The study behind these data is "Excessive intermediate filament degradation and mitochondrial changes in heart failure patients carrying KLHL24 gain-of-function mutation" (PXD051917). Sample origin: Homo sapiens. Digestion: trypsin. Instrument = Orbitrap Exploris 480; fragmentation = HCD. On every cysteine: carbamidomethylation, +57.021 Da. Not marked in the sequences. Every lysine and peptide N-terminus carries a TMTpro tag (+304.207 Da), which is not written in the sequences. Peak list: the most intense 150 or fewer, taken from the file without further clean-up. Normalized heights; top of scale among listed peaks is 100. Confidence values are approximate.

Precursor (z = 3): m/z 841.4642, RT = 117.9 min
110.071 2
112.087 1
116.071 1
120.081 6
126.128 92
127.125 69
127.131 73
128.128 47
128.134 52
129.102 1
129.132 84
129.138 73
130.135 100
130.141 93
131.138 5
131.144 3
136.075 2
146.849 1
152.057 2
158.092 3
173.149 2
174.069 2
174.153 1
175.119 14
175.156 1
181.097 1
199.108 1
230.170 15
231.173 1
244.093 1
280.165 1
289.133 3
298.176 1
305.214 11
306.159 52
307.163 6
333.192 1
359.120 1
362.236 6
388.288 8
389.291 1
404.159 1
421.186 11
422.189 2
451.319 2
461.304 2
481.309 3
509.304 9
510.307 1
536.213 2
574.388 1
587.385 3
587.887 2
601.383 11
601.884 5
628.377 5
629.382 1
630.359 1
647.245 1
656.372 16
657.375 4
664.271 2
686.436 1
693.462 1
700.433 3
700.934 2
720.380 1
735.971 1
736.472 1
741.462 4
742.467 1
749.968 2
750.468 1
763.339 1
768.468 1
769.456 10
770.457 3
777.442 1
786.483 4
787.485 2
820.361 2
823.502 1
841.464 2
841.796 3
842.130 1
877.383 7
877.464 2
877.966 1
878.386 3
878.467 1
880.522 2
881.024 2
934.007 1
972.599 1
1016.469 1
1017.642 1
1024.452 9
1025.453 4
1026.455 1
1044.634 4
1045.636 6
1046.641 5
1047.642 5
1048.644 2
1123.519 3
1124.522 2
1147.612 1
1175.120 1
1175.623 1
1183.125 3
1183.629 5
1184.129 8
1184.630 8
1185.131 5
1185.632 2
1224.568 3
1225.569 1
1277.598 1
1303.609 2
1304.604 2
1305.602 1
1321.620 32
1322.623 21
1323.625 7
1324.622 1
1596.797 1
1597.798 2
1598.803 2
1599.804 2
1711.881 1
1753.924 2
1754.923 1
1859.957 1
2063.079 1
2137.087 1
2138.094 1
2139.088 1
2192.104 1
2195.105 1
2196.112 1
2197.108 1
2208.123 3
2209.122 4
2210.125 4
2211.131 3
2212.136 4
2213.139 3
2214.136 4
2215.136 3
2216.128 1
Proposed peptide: GFFIKPTVFGGVQDDMR (0.99)
PTMs: only the fixed ones | Formula: C104[13C]14H182N24[15N]4O30S | Monoisotopic mass: 2521.3648 Da | Bond coverage: 16 of 16 | Source protein: Aldehyde dehydrogenase X, mitochondrial (ALDH1B1, P30837) | Protein positions: 395-411 | Organism: Homo sapiens | Neutral mass: 2521.371 Da | Stretches of unproven order: none
Peaks accounted for: 130.135 [reporter ion] | 130.141 [reporter ion] | 126.128 [reporter ion] | 129.132 [reporter ion] | 129.138 [reporter ion] | 127.131 [reporter ion] | 127.125 [reporter ion] | 128.134 [reporter ion] | 306.159 [y2] | 128.128 [reporter ion] | 1321.620 [y12] | 1322.623 [y12 iso1] | 656.372 [b3] | 175.119 [y1] | 601.383 [b5(2+)] | 305.214 [cleaved tag] | 421.186 [y3] | 769.456 [b4] | 509.304 [b2] | 1024.452 [y9] | 1323.625 [y12 iso2] | 877.383 [y8] | 307.163 [y2 iso1] | 120.081 [Imm-F] | 362.236 [b1] | 628.377 [a3] | 601.884 [b5(2+) iso1] | 131.138 [reporter ion] | 657.375 [b3 iso1] | 1025.453 [y9 iso1] | 741.462 [a4] | 1224.568 [y11] | 770.457 [b4 iso1] | 481.309 [a2] | 1123.519 [y10] | 131.144 [reporter ion] | 289.133 [y2-NH3] | 158.092 [y1-NH3] | 878.386 [y8 iso1] | 841.796 [prec(3+) iso1] | 700.433 [b7(2+)] | 1304.604 [y12-NH3] | 820.361 [y7] | 841.464 [prec(3+)] | 749.968 [b8(2+)] | 1753.924 [y13] | 1303.609 [y12-H2O] | 1124.522 [y10 iso1] | 422.189 [y3 iso1] | 700.934 [b7(2+) iso1] | 881.024 [b11(2+) iso1] | 664.271 [y5] | 877.464 [y13(2+)] | 536.213 [y4] | 880.522 [b11(2+)] | 1754.923 [y13 iso1] | 112.087 [Imm-R-NH3] | 877.966 [y13(2+) iso1] | 359.120 [internal QDD] | 510.307 [b2 iso1] | 842.130 [prec(3+) iso2] | 404.159 [y3-NH3] | 1225.569 [y11 iso1] | 1305.602 [y12-NH3 iso1] | 181.097 [internal PT-H2O] | 629.382 [a3 iso1] | 742.467 [a4 iso1] | 1026.455 [y9 iso2] | 750.468 [b8(2+) iso1] | 199.108 [internal PT] | 298.176 [internal PTV] | 693.462 [internal FIK] | 244.093 [internal QD] | 280.165 [internal PTV-H2O] | 1324.622 [y12 iso3] | 823.502 [b9(2+)] | 763.339 [y6] | 878.467 [y13(2+) iso2] | 647.245 [y5-NH3] | 934.007 [y14(2+)]